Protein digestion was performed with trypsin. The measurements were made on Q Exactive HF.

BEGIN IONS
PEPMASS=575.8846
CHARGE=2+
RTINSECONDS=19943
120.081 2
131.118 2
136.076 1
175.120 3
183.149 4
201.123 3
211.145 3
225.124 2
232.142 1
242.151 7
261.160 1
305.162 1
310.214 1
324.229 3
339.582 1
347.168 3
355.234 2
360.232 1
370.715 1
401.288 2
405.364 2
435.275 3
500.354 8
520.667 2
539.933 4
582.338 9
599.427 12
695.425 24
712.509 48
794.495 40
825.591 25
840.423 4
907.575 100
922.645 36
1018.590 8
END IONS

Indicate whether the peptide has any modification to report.
Modifications to report: none.

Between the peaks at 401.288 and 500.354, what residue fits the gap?
The spacing of 99.066 matches valine (V), whose residue mass is 99.068.

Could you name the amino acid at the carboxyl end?
Arginine (R)

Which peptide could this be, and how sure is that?
EVPLLVVLLR
Match probability: 99%
Also possible: none

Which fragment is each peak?
y1	175.120
y3	401.288
y4	500.354
y5	599.427
y6	712.509
y7	825.591
y8	922.645
a2	201.123
int(VPL)	310.214
int(PLL)	324.229
Probable co-eluting peptide: LQLVLFLFR [z=2] - b2 242.151, b3 355.234, y3 435.275, y4 582.338, y5 695.425, y6 794.495, y7 907.575